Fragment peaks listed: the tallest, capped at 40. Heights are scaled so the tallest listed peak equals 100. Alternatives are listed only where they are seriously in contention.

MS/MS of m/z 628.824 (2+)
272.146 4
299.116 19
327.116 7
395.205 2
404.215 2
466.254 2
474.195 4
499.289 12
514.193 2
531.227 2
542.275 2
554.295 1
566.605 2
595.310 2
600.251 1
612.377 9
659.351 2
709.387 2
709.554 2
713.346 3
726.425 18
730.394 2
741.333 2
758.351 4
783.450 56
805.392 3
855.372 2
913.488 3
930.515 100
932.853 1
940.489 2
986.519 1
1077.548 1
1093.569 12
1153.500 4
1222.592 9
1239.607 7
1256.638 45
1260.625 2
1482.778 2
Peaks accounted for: y4 at 499.289 | y5 at 612.377 | y6 at 726.425 | y7 at 783.450 | y8 at 930.515 | y9 at 1093.569 | b3 at 474.195 | b4 at 531.227 | b6 at 758.351 | y6-NH3 at 709.387 | y8-NH3 at 913.488 | b6-NH3 at 741.333 | b7-NH3 at 855.372 | prec at 1256.638
Candidate peptides:
  YYFGNINLPR, probability 99%
Elemental formula: C60H85N15O15
Share of listed intensity explained: 76%
Cleavages seen: 6 of 9
From protein: Lupus La protein (ssb-1, O01806)
Measured neutral mass: 1255.633 Da
Peptide ends: one end was not made by the enzyme
Order taken from the database: N7-R10

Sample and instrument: The sample under study is from Caenorhabditis elegans. Mixed-stage worm extracts; EEF-1A enriched on strong cation exchange spin columns, gel band (~50 kDa) excised, in-gel chymotrypsin or Glu-C digestion, C18 desalting; nanoLC-MS/MS on Q Exactive or timsTOF Pro. Proteolysis: Glu-C.